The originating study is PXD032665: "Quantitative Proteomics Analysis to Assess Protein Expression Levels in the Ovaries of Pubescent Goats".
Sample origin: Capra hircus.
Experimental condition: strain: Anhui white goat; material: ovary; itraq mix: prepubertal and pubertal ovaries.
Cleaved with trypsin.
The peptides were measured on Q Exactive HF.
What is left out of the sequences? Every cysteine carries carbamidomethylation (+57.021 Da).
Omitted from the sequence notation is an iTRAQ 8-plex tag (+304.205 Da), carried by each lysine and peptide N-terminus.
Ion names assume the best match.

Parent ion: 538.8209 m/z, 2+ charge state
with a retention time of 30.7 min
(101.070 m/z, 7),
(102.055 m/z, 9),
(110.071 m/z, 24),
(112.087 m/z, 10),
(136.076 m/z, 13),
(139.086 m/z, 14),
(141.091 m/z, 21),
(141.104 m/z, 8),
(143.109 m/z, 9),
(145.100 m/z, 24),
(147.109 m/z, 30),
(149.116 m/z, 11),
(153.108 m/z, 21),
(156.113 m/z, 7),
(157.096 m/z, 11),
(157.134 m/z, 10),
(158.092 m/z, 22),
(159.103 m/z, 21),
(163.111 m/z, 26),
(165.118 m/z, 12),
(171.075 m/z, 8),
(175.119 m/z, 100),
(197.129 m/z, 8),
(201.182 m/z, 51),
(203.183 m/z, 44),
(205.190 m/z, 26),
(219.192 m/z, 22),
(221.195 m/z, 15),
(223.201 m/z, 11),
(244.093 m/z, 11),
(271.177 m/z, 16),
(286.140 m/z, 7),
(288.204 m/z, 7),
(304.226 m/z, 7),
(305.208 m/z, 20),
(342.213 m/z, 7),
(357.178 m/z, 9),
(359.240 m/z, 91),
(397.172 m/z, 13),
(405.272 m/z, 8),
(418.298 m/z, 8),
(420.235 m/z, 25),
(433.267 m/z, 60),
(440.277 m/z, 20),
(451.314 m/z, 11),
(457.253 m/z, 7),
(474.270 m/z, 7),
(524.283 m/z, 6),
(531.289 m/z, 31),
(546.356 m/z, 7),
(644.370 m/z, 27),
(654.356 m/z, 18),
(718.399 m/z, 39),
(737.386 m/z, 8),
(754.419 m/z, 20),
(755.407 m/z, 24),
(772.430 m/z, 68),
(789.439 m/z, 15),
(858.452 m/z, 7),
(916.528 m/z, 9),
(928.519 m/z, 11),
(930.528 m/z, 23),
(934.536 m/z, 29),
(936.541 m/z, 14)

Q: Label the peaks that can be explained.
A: 175.119 y1 +R, 288.204 y2 +L, 359.240 y3 +A, 474.270 y4 +D, 531.289 y5 +G, 644.370 y6 +I, 433.267 b1 +Q, 546.356 b2 +I, 718.399 b4 +GD, 789.439 b5 +A, 158.092 y1-NH3, 271.177 y2-NH3, 342.213 y3-NH3, 405.272 a1, 244.093 internal GDA, 286.140 internal IGD, 357.178 internal IGDA, 101.070 imm(Q), 112.087 imm(R-NH3)

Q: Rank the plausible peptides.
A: QIGDALR
Match probability: 0.95
Also possible: -

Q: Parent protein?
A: Alpha-aminoadipic semialdehyde dehydrogenase (ALDH7A1, A0A452DWP9), residues 116 to 122 (shared; other genes: 5).

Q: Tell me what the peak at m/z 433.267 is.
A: m/z 433.267 = b1; the first residue (Q), charge 1+.

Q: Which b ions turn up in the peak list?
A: b1, b2, b4 and b5.

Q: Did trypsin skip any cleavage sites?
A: The peptide contains none.